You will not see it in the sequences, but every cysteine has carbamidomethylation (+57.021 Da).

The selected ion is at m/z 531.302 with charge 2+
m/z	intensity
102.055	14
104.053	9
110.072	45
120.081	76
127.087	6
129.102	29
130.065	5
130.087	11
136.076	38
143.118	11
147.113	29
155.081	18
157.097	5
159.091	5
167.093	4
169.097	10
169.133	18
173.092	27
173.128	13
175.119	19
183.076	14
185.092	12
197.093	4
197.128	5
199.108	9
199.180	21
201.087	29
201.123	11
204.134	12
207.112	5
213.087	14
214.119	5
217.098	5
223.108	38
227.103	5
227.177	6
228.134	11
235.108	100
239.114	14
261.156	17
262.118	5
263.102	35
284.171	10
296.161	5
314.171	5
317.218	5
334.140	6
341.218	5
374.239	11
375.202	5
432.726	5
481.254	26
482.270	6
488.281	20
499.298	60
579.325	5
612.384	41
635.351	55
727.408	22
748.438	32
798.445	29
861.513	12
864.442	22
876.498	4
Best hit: EALLFNLGGK (near certain, 99%)
PTMs: none
Formula: C49H80N12O14
Calculated mass: 1060.5917 Da
Intensity explained: 36%
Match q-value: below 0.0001
Organism: Homo sapiens
Order taken from the database: E1-A2
Peak labels: 120.08 -> F immonium | 635.35 -> y6 | 748.44 -> y7 | 147.11 -> y1 | 129.10 -> y1-H2O | 201.09 -> b2 | 173.09 -> a2 | 488.28 -> y5 | 261.16 -> y3 | 183.08 -> b2-H2O | 102.06 -> a1 | 204.13 -> y2 | 861.51 -> y8 | 228.13 -> int. LGG | 130.09 -> y1-NH3 | 374.24 -> y4 | 314.17 -> b3 | 296.16 -> b3-H2O | 375.20 -> int. LFN
Apparently also in the isolation window: DFADIPNLR, charge 2, m/z 530.78; its peaks: 175.12 -> y1 | 263.10 -> b2 | 334.14 -> b3 | 499.30 -> y4 | 612.38 -> y5 | 727.41 -> y6 | 798.45 -> y7

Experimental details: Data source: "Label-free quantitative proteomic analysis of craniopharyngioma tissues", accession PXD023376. The sample is from Homo sapiens. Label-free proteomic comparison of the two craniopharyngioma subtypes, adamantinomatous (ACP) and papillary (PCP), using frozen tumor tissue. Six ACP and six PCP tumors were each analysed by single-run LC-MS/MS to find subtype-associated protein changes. Digestion: trypsin. Run on Q Exactive Plus, fragmented with HCD.